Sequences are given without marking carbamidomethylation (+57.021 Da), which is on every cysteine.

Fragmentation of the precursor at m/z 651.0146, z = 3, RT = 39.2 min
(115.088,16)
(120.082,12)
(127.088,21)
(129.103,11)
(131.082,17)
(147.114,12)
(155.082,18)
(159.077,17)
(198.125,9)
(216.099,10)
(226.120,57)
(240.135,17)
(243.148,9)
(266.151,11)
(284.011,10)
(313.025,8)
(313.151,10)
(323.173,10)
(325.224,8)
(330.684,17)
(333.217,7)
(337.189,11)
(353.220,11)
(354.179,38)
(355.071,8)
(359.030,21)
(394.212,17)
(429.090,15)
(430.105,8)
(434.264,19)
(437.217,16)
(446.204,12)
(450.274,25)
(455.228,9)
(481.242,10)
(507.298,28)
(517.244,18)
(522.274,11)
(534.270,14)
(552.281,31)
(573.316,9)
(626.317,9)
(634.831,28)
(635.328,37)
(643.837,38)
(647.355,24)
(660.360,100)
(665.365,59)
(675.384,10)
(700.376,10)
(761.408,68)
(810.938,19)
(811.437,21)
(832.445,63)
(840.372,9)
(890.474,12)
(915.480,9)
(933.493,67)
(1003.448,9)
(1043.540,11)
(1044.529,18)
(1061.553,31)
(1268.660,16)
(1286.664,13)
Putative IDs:
1) SAGPPAALPQQTATPETSVK	confident, 99%
Mods: none
Elemental formula: C84H139N23O30
Precursor mass error: +8.3 ppm
Share of listed intensity explained: 81%
From protein: Myosin light chain kinase 2, skeletal/cardiac muscle (MYLK2, Q9H1R3)
Protein positions: 90-109
Stretches of unproven order: S1-A2, P5-A6, P9-Q10, P15-E16, S18-V19
Peak annotations:
int GP-CO	127.09
y1-H2O	129.10
a2	131.08
y1	147.11
int GP	155.08
b2	159.08
int PQ-CO	198.13
b3	216.10
int PQ	226.12
int PAA	240.14
int PPA	266.15
b4	313.15
int AGPP	323.17
y6++	330.68
y3	333.22
int PPAA	337.19
int PAAL	353.22
int PQQ	354.18
y4	434.26
int PPAAL	450.27
int PQQT	455.23
b6	481.24
y10-H2O++	522.27
b7-H2O	534.27
b7	552.28
y12-H2O++	634.83
y12-NH3++	635.33
y12++	643.84
b8-H2O	647.36
y6	660.36
b8	665.37
y13++	700.38
y7	761.41
y16-H2O++	810.94
y16-NH3++	811.44
y8	832.45
b10	890.47
y9-H2O	915.48
y9	933.49
y10-H2O	1043.54
y10-NH3	1044.53
y10	1061.55
y12-H2O	1268.66
y12	1286.66

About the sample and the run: The specimen is from Homo sapiens. Spectra were acquired by HCD fragmentation.